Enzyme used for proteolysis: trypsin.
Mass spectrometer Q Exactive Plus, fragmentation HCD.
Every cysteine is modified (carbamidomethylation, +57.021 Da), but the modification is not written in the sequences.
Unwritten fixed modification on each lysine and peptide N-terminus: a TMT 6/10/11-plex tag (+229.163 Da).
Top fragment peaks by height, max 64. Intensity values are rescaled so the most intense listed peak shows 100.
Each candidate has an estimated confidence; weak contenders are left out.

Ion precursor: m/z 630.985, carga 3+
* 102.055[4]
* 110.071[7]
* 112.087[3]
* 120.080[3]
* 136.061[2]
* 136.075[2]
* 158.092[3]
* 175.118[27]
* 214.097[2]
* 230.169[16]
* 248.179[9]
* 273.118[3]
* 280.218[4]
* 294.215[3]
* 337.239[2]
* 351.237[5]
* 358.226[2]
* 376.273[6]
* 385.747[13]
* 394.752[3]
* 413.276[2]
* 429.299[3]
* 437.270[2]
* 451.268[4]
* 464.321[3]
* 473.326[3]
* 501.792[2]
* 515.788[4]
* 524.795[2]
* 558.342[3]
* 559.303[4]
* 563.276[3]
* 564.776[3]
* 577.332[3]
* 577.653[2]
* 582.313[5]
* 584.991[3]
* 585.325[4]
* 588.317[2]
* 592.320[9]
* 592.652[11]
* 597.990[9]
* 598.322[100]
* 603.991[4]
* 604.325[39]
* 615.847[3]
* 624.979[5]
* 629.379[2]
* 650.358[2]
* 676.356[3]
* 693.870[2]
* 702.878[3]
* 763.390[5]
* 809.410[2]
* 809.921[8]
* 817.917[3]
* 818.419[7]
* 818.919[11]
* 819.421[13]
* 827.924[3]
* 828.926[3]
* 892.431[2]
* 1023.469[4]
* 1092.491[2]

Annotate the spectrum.
y_1 175.12; y_5 563.28; y_6 676.36; y_7 763.39; y_8 892.43; y_9 1023.47; b_1 2+ 294.22; b_2 2+ 351.24; b_5 2+ 564.78; y_1-NH3 158.09; y_2-NH3 273.12; y_10-H3PO4 1092.49; b_3-H3PO4 2+ 385.75; b_4-H3PO4 2+ 451.27; b_5-H3PO4 2+ 515.79; b_6-H3PO4 2+ 559.30; b_7-H3PO4 2+ 615.85; b_9-H3PO4 2+ 702.88; b_11-H3PO4 2+ 809.92; p-H3PO4 3+ 598.32; p-H2O 3+ 624.98; immonium E 102.06; immonium R-NH3 112.09; tag ion 230.17

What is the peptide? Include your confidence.
KNS(+79.97)MESISSVDR
Posterior probability: 0.99

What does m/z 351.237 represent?
Peak m/z 351.237 -> b_2 2+: the first 2 residues (KN), charge 2+.

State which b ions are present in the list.
b1, b2 and b5.

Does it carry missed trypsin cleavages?
Yes, 1; the enzyme did not cut after K1.